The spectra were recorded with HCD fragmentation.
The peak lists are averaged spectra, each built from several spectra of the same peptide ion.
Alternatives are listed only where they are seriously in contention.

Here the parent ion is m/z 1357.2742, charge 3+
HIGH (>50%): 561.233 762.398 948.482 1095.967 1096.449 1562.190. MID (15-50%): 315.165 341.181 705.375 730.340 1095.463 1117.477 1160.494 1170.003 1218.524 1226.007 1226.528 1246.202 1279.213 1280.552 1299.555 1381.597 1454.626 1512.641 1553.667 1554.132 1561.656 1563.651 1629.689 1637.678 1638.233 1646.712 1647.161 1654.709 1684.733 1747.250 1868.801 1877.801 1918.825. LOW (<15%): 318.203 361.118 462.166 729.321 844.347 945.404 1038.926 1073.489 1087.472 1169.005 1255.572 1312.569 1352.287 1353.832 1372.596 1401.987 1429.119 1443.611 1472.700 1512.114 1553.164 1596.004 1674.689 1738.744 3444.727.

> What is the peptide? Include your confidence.
- VTNMDPADTATYYC[Carbamidomethyl]ARDMIFNFYFDVWGQGTTVTV (confident, 99%)

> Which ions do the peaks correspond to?
b3 315.165, y3 318.203, internal-NMD 361.118, internal-TNMD 462.166, b5 561.233, y7 705.375, b7 729.321, y8 762.398, b8 844.347, b9 945.404, y9 948.482, b18^2 1038.926, b19^2 1095.463, b19^2 M+1 1095.967, b11 1117.477, b20-NH3^2 1160.494, b20^2 1169.005, b21^2 1226.007, b21^2 M+1 1226.528, b12 1280.552, b22^2 1299.555, b23-NH3^2 1372.596, b13 1443.611, b24^2 1454.626, y13 1472.700, b25^2 1512.114, b26-NH3^2 1553.164, b26-NH3^2 M+1 1553.667, b26^2 1561.656, b27^2 1654.709, b15 1674.689, b29-NH3^2 1738.744, b29^2 1747.250

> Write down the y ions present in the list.
y3, y7, y8, y9 and y13.

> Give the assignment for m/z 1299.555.
The ion b22^2 accounts for m/z 1299.555: the first 22 residues (VTNMDPADTATYYCARDMIFNF), charge 2+.

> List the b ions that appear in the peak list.
b3, b5, b7, b8, b9, b11, b12, b13, b15, b18, b19, b20, b21, b22, b24, b25, b26, b27 and b29.